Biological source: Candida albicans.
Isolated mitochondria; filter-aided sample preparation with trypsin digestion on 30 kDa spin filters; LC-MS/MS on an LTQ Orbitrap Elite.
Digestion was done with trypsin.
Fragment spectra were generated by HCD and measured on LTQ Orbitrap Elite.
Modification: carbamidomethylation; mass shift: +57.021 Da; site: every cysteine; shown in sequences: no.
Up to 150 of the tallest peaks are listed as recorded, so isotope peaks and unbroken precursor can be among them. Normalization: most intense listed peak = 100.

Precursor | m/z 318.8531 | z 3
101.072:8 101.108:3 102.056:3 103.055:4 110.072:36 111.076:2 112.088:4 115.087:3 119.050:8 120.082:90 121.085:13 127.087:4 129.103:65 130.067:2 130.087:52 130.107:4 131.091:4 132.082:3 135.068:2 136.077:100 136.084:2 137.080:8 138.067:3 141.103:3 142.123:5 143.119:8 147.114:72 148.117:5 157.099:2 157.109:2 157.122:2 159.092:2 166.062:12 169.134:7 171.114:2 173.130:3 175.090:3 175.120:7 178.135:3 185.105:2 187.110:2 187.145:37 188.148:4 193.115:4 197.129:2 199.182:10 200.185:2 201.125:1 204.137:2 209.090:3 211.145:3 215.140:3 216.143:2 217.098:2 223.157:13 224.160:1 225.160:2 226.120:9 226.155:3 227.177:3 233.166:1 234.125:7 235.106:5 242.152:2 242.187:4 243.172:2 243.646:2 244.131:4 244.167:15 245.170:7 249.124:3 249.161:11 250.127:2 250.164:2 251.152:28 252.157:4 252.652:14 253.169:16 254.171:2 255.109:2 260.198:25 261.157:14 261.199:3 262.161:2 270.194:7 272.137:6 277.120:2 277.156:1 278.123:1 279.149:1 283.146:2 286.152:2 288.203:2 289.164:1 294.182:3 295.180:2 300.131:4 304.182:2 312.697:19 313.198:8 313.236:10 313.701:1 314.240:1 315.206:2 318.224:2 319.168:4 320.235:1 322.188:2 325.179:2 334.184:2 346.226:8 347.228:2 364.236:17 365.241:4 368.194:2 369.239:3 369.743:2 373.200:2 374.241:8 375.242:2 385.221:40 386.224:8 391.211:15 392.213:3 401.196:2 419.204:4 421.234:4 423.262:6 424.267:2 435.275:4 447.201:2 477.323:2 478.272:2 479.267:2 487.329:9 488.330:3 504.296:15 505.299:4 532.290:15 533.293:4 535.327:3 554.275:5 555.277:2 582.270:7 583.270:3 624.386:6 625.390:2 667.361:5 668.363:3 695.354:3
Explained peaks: {"101.108": "immonium K", "112.088": "immonium R-NH3", "120.082": "immonium F", "121.085": "immonium F 13C", "127.087": "b2-NH3 2+", "129.103": "y1-H2O", "130.087": "y1-NH3", "130.107": "y1-H2O 13C", "131.091": "y1-NH3 13C", "136.077": "immonium Y", "137.080": "immonium Y 13C", "147.114": "y1", "148.117": "y1 13C", "193.115": "b3 2+", "242.187": "y2-H2O", "243.172": "y2-NH3", "253.169": "b2-NH3", "254.171": "b2-NH3 13C", "260.198": "y2", "261.199": "y2 13C", "270.194": "b2", "272.137": "RD internal", "277.156": "y4-NH3 2+", "368.194": "b3-NH3", "385.221": "b3", "386.224": "b3 13C", "419.204": "RDF internal", "421.234": "y6 2+", "423.262": "y3", "424.267": "y3 13C", "504.296": "a4", "505.299": "a4 13C", "532.290": "b4", "533.293": "b4 13C", "582.270": "RDFY internal", "583.270": "RDFY internal 13C", "667.361": "a5", "668.363": "a5 13C", "695.354": "b5"}
Sequence: LRDFYLK (99%)
PTMs: none
Monoisotopic mass: 953.5335 Da
Precursor mass error: +4.2 ppm
Intensity explained: 53%
Bond coverage: 6 of 6
Taxon: Candida albicans
Residues the ladder does not order: none